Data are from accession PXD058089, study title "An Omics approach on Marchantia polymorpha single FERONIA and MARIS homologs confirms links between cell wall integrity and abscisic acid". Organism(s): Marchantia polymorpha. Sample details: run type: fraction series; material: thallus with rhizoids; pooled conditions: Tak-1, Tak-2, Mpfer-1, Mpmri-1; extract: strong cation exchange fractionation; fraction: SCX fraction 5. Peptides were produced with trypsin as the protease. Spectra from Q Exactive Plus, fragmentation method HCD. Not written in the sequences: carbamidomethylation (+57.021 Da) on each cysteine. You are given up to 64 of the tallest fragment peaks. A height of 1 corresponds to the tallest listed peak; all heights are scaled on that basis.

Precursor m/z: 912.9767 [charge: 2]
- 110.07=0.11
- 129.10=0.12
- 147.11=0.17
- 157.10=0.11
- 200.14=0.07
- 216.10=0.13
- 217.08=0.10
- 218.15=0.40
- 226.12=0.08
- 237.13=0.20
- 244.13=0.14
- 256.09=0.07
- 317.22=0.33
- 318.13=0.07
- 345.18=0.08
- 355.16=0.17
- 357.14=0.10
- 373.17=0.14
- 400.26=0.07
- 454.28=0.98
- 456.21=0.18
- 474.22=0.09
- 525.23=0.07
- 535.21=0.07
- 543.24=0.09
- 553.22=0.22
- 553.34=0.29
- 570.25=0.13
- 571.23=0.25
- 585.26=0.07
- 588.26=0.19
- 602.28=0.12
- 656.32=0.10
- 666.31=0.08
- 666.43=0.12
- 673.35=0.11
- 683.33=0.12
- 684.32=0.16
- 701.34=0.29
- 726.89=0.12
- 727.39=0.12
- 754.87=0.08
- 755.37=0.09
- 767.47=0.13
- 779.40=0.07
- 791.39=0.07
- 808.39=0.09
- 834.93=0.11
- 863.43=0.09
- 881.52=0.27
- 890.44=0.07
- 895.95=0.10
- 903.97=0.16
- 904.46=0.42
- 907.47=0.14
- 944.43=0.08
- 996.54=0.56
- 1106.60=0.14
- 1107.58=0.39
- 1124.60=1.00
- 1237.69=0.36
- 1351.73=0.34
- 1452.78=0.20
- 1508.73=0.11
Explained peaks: 110.07 (imm. H), 129.10 (a2), 147.11 (y1), 157.10 (b2), 200.14 (y2-H2O), 216.10 (TN internal), 217.08 (SE internal), 218.15 (y2), 226.12 (b3-H2O), 237.13 (VH internal), 244.13 (b3), 317.22 (y3), 318.13 (SET internal), 345.18 (a4), 355.16 (b4-H2O), 373.17 (b4), 454.28 (y4), 456.21 (b5-H2O), 474.22 (b5), 553.34 (y5), 570.25 (b6-H2O), 571.23 (b6-NH3), 588.26 (b6), 666.43 (y6), 673.35 (a7), 683.33 (b7-H2O), 684.32 (b7-NH3), 701.34 (b7), 726.89 (y13 2+), 727.39 (y13 2+ iso1), 754.87 (b14 2+), 755.37 (b14 2+ iso1), 767.47 (y7), 834.93 (y15 2+), 863.43 (y16 2+), 881.52 (y8), 903.97 (prec-H2O 2+), 904.46 (prec-NH3 2+), 944.43 (b9), 996.54 (y9), 1106.60 (y10-H2O), 1107.58 (y10-NH3), 1124.60 (y10), 1237.69 (y11), 1351.73 (y12), 1452.78 (y13), 1508.73 (b14)
Peptide matches:
- VGSETNIQDNTLVHVAK, probability 0.99
Mods: none | Theoretical neutral mass: 1823.9377 Da | Error: +0.6 ppm | Explained intensity: 86% | Observed mass: 1823.939 Da | Residues whose order the peaks leave open: none